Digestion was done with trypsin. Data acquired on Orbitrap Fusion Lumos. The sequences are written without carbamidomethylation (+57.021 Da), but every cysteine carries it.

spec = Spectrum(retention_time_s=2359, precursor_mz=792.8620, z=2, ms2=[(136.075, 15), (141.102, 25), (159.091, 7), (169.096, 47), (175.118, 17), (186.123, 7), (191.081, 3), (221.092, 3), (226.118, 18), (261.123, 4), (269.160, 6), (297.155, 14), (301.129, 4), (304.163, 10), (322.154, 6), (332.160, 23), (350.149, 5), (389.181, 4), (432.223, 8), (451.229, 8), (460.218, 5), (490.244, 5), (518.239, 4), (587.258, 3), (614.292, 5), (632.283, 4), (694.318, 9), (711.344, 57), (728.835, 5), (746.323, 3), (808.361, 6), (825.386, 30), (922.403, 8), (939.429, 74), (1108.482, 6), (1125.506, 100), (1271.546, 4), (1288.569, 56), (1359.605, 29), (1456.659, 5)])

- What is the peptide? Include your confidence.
  GAPAYWNNPYFER
Reliability: 99%
Other contenders: -

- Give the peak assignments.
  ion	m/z
imm Y	136.075
internal AP-28	141.102
imm W	159.091
internal AP	169.096
y1	175.118
b3	226.118
internal PY	261.123
a4	269.160
b4	297.155
internal WN	301.129
y2	304.163
internal YW-28	322.154
internal PAY	332.160
internal YW	350.149
a5	432.223
y3	451.229
b5	460.218
internal PAYW	518.239
y4	614.292
internal PAYWN	632.283
y5-17	694.318
y5	711.344
y11^2	728.835
internal PAYWNN	746.323
y6-17	808.361
y6	825.386
y7-17	922.403
y7	939.429
y8-17	1108.482
y8	1125.506
y9-17	1271.546
y9	1288.569
y10	1359.605
y11	1456.659

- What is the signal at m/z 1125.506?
  The signal at m/z 1125.506 is annotated y8: the last 8 residues (WNNPYFER), charge 1+.

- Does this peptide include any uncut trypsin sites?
  No.

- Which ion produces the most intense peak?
  For m/z 1125.506, the assignment is y8: the last 8 residues (WNNPYFER), charge 1+.

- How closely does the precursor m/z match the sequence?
  Against the calculated m/z of 792.8651, the error is -4.0 ppm.